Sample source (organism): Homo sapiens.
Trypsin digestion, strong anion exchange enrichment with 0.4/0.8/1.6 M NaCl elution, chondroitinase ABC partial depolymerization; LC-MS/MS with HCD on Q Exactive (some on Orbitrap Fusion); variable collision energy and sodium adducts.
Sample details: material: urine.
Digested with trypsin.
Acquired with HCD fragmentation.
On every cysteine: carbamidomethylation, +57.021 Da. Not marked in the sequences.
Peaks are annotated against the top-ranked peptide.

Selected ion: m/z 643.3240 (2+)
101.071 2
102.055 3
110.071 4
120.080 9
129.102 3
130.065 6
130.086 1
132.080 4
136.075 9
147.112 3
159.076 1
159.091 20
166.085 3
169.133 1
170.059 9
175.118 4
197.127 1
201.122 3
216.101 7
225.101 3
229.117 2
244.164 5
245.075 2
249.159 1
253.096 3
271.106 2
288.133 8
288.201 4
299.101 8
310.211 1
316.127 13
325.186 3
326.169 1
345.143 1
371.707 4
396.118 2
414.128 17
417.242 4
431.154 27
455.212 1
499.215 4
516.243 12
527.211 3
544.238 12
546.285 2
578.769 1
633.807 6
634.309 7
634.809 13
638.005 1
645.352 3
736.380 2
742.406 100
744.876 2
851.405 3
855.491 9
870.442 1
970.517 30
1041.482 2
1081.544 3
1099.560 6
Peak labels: 102.06: immonium E; 159.09: immonium W; 169.13: int. PV-CO; 175.12: y1+; 197.13: int. PV; 201.12: int. DI-CO; 229.12: int. DI; 245.08: int. ED; 288.13: a2+; 288.20: y2+; 310.21: int. IPV; 316.13: b2+; 326.17: int. DIP; 371.71: y6++; 417.24: y3+; 431.15: b3+; 455.21: int. EDIP; 516.24: a4+; 544.24: b4+; 546.29: y4+; 634.31: parent-H2O++; 634.81: parent-NH3++; 645.35: y5+; 742.41: y6+; 855.49: y7+; 970.52: y8+; 1081.54: y9-H2O+; 1099.56: y9+
Proposed sequence: WEDIPVEELR, almost certain
PTMs: none | Calculated mass: 1284.6350 Da | Precursor mass error: -1.2 ppm | From protein: Leukemia inhibitory factor receptor (LIFR, P42702) | Taxon: Homo sapiens | Order not shown by the fragments: none